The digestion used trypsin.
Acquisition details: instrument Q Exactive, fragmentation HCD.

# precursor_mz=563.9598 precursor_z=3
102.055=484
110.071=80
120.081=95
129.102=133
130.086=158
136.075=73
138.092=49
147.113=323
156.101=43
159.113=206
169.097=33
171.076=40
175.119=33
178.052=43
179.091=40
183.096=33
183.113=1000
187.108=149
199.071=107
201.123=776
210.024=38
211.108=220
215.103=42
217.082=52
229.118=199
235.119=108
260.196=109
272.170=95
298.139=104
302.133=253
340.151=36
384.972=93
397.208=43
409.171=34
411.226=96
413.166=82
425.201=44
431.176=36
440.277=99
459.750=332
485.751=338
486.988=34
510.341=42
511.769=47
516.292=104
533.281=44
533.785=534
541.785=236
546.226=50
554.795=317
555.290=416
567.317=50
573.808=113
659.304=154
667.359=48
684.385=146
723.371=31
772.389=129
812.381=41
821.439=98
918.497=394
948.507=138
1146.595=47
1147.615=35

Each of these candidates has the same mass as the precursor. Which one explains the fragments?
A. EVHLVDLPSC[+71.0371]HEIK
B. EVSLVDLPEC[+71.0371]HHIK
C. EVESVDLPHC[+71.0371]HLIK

(C)
Ion matches (b and y): 4 for A, 4 for B and 14 for C.

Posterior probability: 0.90
Fragment matches: 147.113: y1 | 260.196: y2 | 510.341: y4 | 684.385: y5 | 821.439: y6 | 411.226: y6 2+ | 918.497: y7 | 459.750: y7 2+ | 516.292: y8 2+ | 1146.595: y9 | 573.808: y9 2+ | 229.118: b2 | 659.304: b11 2+ | 772.389: b13 2+ | 129.102: y1-H2O | 130.086: y1-NH3 | 667.359: y5-NH3 | 211.108: b2-H2O | 340.151: b3-H2O | 102.055: a1 | 201.123: a2 | 159.113: internal-SV-CO | 169.097: internal-SV-H2O | 187.108: internal-SV | 199.071: internal-ES-H2O | 215.103: internal-VD | 217.082: internal-ES | 235.119: internal-PH | 302.133: internal-SVD | 431.176: internal-ESVD | 546.226: internal-PHC[+71.0371]H | 110.071: H immonium